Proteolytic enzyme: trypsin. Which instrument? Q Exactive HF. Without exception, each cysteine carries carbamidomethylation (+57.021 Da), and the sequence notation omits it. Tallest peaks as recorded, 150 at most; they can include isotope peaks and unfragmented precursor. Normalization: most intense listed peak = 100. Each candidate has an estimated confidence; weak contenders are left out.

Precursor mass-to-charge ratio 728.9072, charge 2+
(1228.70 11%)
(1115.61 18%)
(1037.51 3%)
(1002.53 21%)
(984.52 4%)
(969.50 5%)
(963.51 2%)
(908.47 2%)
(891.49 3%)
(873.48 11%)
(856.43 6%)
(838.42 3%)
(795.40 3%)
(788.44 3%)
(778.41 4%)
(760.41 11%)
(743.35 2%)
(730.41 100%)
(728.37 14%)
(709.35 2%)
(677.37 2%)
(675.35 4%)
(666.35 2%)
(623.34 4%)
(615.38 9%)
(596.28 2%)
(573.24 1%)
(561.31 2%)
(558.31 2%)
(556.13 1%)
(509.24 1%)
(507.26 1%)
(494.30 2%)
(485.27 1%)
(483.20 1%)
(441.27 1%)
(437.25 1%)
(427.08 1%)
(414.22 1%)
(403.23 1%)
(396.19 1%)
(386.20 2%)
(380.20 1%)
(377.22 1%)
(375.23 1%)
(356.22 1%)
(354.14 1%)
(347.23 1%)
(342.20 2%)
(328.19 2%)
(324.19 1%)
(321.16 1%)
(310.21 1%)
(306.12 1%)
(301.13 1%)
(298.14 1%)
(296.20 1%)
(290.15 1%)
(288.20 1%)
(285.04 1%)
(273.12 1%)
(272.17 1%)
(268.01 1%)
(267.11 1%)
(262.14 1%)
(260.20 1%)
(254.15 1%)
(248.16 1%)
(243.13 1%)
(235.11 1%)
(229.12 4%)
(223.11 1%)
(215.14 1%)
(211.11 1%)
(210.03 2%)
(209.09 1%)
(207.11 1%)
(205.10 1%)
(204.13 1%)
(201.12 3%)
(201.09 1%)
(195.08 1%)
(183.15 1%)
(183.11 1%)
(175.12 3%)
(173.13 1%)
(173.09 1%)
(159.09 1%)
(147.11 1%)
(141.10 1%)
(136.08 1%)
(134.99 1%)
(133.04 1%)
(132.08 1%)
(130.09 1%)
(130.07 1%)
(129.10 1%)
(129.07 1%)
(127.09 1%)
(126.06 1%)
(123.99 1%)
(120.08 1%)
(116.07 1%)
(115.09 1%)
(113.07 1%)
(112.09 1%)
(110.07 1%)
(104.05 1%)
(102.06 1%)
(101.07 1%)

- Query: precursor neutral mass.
  1455.800 Da, found by subtracting 1.00728 from the m/z and multiplying the difference by 2.

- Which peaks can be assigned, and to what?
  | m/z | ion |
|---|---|
| 147.11 | y1 +K |
| 260.20 | y2 +L |
| 494.30 | y4 +SF |
| 623.34 | y5 +E |
| 760.41 | y6 +H |
| 873.48 | y7 +L |
| 1002.53 | y8 +E |
| 1115.61 | y9 +L |
| 558.31 | y9++ |
| 1228.70 | y10 +L |
| 229.12 | b2 +EV |
| 342.20 | b3 +L |
| 963.51 | b8 |
| 129.10 | y1-H2O |
| 130.09 | y1-NH3 |
| 984.52 | y8-H2O |
| 211.11 | b2-H2O |
| 324.19 | b3-H2O |
| 102.06 | a1 |
| 201.12 | a2 |
| 207.11 | int SF-CO |
| 215.14 | int LE-CO |
| 235.11 | int SF |
| 243.13 | int LE |
| 267.11 | int HE |
| 354.14 | int HES |
| 356.22 | int LLE |
| 110.07 | imm H |
| 120.08 | imm F |

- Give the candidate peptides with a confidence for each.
  EVLLELHESFLK
Probability: 99%